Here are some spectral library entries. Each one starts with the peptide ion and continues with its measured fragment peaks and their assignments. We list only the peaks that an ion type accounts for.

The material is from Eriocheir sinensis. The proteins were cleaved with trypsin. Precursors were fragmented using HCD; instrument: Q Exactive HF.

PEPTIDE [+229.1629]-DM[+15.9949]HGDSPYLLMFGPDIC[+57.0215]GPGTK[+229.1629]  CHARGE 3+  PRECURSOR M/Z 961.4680
  add_peak(1508.74, 703) [y12]
  add_peak(1505.70, 558) [b11]
  add_peak(1441.70, 351) [precursor++]
  add_peak(1377.70, 1451) [y11]
  add_peak(1374.66, 845) [b10]
  add_peak(1310.66, 419) [b10-CH4SO]
  add_peak(1261.57, 696) [b9]
  add_peak(1230.63, 2686) [y10]
  add_peak(1197.57, 501) [b9-CH4SO]
  add_peak(1173.61, 3047) [y9]
  add_peak(1148.49, 522) [b8]
  add_peak(1076.56, 401) [y8]
  add_peak(888.37, 1091) [b6]
  add_peak(870.36, 450) [b6-H2O]
  add_peak(848.45, 5293) [y6]
  add_peak(831.42, 380) [y6-NH3]
  add_peak(824.37, 383) [b6-CH4SO]
  add_peak(801.34, 1199) [b5]
  add_peak(753.35, 1323) [b11++]
  add_peak(737.34, 875) [b5-CH4SO]
  add_peak(688.42, 6309) [y5]
  add_peak(687.83, 5283) [b10++]
  add_peak(631.40, 4272) [y4]
  add_peak(631.29, 10000) [b9++]
  add_peak(629.29, 615) [b3]
  add_peak(615.82, 793) [y10++]
  add_peak(587.31, 1260) [y9++]
  add_peak(574.75, 8779) [b8++]
  add_peak(534.34, 587) [y3]
  add_peak(493.22, 1383) [b7++]
  add_peak(484.21, 1078) [b7-H2O++]
  add_peak(477.32, 739) [y2]
  add_peak(444.69, 1766) [b6++]
  add_peak(435.68, 1149) [b6-H2O++]
  add_peak(424.73, 338) [y6++]
  add_peak(417.18, 586) [internal FGPD]
  add_peak(383.19, 400) [internal GPDI]
  add_peak(376.28, 1991) [y1]
  add_peak(374.21, 463) [internal PYL]
  add_peak(345.20, 496) [b1]
  add_peak(326.17, 641) [internal PDI]
  add_peak(270.11, 1456) [internal GPD]
  add_peak(261.12, 599) [internal PY]
  add_peak(233.13, 499) [internal PY-CO]
  add_peak(230.17, 1183) [cleaved tag]
  add_peak(213.09, 1831) [internal PD]
  add_peak(120.08, 735) [Imm-F]
Probability: 95%